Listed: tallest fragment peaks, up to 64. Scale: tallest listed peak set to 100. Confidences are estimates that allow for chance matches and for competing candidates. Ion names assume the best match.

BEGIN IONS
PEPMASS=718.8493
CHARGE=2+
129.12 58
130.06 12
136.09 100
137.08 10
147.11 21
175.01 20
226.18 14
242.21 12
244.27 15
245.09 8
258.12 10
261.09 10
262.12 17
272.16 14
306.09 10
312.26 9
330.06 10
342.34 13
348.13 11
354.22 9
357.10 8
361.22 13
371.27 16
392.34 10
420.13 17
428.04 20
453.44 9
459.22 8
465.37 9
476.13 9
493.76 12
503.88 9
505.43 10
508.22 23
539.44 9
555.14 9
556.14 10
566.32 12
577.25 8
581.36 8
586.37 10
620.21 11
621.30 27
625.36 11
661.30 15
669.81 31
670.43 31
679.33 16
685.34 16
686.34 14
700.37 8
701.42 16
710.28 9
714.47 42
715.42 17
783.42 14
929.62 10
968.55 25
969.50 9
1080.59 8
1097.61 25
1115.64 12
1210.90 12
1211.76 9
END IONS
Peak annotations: 175.01 = y(1), 262.12 = y(2), 361.22 = y(3), 714.47 = y(6), 505.43 = y(8)(2+), 242.21 = b(2), 371.27 = b(3), 428.04 = b(4), 556.14 = b(5), 783.42 = y(7)-H3PO4, 392.34 = y(7)-H3PO4(2+), 968.55 = y(9)-H3PO4, 1097.61 = y(10)-H3PO4, 354.22 = b(3)-NH3, 625.36 = b(6)-H3PO4, 539.44 = b(10)-H3PO4(2+) or b(5)-NH3, 669.81 = parent-H3PO4(2+), 715.42 = y(6) isotope, 969.50 = y(9)-H3PO4 isotope
Candidate: KLEGQS[+79.9663]PQQVSR (firm, 99%)
Chemical formula: C56H98N19O23P
Calculated monoisotopic mass: 1435.6821 Da
Error: +1.4 ppm
Explained intensity: 32%
Cleavages seen: 8 of 11
From protein: Tax1-binding protein 1 homolog (Tax1bp1, Q3UKC1)
Protein positions: 627-638
Taxon: Mus musculus
Residues the ladder does not order: K1-L2, P7-Q9

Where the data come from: The biological source of the sample is Mus musculus. For these measurements the instrument was Orbitrap Fusion Lumos. Fragment m/z values are accurate only to about 0.5.